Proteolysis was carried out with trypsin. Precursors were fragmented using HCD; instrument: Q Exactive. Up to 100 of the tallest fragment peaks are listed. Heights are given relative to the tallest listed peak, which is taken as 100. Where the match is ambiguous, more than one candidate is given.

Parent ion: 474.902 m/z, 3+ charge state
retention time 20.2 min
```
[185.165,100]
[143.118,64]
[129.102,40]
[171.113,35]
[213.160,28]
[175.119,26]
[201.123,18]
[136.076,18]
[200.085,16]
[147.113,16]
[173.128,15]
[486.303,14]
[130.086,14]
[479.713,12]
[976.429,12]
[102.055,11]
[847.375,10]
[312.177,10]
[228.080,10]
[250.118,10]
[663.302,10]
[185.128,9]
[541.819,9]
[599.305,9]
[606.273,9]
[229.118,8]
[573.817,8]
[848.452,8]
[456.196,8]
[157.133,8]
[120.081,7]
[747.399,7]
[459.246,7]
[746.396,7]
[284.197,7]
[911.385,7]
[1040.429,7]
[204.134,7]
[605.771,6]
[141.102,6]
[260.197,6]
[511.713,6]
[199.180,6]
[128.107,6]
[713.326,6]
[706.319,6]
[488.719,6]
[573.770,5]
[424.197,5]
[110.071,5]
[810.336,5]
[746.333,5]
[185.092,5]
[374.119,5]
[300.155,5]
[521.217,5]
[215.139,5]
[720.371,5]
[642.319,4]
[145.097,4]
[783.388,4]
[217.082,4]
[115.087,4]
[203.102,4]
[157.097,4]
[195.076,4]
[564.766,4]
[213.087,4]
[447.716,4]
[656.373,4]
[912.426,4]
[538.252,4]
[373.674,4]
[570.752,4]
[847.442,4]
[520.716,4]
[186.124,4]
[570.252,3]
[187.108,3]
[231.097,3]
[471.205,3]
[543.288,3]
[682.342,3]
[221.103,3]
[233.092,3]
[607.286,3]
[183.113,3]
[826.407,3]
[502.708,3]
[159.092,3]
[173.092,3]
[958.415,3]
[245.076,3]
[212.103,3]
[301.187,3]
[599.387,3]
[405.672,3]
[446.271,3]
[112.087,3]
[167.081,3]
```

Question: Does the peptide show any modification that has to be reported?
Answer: Yes; oxidation on M7 and oxidation on M9.

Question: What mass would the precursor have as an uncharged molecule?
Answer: 1421.684 Da, calculated as (m/z − 1.00728) × 3.

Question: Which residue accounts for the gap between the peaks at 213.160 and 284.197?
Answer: The gap amounts to 71.037; the matching residue is alanine (A) at residue mass 71.037.

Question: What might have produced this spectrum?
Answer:
* VIAVETM[Oxidation]GM[Oxidation]FHR (prob. 99%)

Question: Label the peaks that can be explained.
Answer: 175.12 y1, 312.18 y2, 459.25 y3, 663.30 y5, 810.34 y6, 405.67 y6²⁺, 911.39 y7, 456.20 y7²⁺, 1040.43 y8, 520.72 y8²⁺, 570.25 y9²⁺, 605.77 y10²⁺, 213.16 b2, 284.20 b3, 599.31 y5-CH4SO, 373.67 y6-CH4SO²⁺, 424.20 y7-CH4SO²⁺, 976.43 y8-CH4SO, 488.72 y8-CH4SO²⁺, 511.71 y8-H2O²⁺, 538.25 y9-CH4SO²⁺, 573.77 y10-CH4SO²⁺, 185.17 a2, 300.16 internal AVE, 102.06 imm. E, 110.07 imm. H, 112.09 imm. R-NH3, 120.08 imm. F, 570.75 y9²⁺ isotope, 606.27 y10²⁺ isotope

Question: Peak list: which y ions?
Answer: y1, y2, y3, y5, y6, y7, y8, y9 and y10.

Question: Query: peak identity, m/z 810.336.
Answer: m/z 810.336 = y6; the last 6 residues (MGMFHR), charge 1+.

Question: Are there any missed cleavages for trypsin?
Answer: Count: 0.

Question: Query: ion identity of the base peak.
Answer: Assignment for m/z 185.165: a2, i.e. the first 2 residues (VI), charge 1+, minus CO.